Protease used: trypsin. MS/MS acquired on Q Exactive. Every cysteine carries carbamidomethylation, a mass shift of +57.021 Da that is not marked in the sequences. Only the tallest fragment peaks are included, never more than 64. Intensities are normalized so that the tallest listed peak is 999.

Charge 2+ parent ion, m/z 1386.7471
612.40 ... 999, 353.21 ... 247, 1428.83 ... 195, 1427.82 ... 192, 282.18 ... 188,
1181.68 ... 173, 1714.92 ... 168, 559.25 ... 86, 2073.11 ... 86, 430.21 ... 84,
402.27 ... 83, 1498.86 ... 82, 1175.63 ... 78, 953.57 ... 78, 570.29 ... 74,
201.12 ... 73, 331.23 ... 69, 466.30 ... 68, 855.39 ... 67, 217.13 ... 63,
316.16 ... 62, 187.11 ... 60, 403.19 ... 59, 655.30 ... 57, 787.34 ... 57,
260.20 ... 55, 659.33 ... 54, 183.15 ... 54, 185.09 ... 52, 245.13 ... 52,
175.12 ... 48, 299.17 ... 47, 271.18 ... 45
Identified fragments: 185.09: SP internal; 187.11: SV internal; 201.12: b2; 217.13: PF-CO internal; 245.13: PF internal; 260.20: y2; 282.18: b3-H2O; 316.16: PFA internal; 331.23: y3; 353.21: PIAA internal; 402.27: y4; 403.19: SPFA internal; 430.21: PFAN internal; 466.30: PIAAI internal; 559.25: PFANE internal; 612.40: y6; 953.57: y9; 1181.68: y11; 1427.82: y13; 1428.83: y13 isotope; 1498.86: y14; 1714.92: y16
Candidate sequences:
  ISVSPFANEIDTAFVDINNIPIAAIK	good, 90%
Elemental formula: C127H202N30O39 | Monoisotopic mass: 2771.4745 Da | Mass error: +1.8 ppm | Bond coverage: 10 of 25 | Measured neutral mass: 2771.480 Da | Residues the ladder does not order: I1-S2, V3-I10, D11-T12, F14-V15, D16-I17, N18-I20, P21-I22, I25-K26